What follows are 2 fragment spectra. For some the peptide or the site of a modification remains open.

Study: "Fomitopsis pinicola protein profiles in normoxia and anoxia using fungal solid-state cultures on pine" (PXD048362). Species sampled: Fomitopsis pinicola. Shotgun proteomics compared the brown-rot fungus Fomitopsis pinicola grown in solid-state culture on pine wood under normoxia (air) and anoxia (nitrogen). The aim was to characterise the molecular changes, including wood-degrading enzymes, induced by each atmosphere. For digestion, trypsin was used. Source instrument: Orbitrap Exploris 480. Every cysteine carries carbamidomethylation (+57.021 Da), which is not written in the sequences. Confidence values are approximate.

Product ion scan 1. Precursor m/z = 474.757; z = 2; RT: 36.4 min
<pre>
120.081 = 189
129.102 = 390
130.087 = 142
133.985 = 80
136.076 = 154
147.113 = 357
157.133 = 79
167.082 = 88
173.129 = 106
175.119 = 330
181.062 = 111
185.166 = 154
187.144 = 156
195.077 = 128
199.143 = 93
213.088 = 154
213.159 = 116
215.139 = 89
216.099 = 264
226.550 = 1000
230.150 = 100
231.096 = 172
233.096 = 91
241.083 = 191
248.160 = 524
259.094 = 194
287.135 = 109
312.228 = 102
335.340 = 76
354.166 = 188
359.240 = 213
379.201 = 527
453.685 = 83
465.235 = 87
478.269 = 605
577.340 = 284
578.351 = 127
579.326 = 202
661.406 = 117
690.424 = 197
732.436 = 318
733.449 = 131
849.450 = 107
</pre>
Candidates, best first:
1. EELVVMTK (confidence 0.75)
2. EEIVVMTK (confidence 0.25)
These differ only by I and L, which have the same mass.
Neutral mass: 947.499 Da
Peaks accounted for (first sequence): y1-H2O = 129.102, y1-NH3 = 130.087, y1 = 147.113, y2-H2O = 230.150, a2 = 231.096, b2-H2O = 241.083, y2 = 248.160, b2 = 259.094, internal-LVV = 312.228, b3-H2O = 354.166, y3 = 379.201, y4 = 478.269, y5 = 577.340, y6 = 690.424

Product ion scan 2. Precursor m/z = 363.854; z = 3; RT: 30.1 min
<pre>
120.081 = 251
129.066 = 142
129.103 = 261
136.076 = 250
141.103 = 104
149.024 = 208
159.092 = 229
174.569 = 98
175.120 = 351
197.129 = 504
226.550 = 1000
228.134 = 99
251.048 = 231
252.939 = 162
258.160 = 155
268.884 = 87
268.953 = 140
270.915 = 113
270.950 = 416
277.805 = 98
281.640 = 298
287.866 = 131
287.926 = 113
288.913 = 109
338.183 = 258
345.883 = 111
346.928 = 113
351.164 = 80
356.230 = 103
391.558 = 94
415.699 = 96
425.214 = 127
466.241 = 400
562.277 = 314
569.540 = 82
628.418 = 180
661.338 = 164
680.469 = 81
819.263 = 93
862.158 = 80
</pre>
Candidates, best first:
1. ELWVHSYR (confidence 0.50)
2. EIWVHSYR (confidence 0.50)
These differ only by I and L, which have the same mass.
Neutral mass: 1088.540 Da
Peaks accounted for (first sequence): immonium Y = 136.076, immonium W = 159.092, y1 = 175.120, y4++ = 281.640, y2 = 338.183, y6-NH3++ = 415.699, y3 = 425.214, y4 = 562.277, y5 = 661.338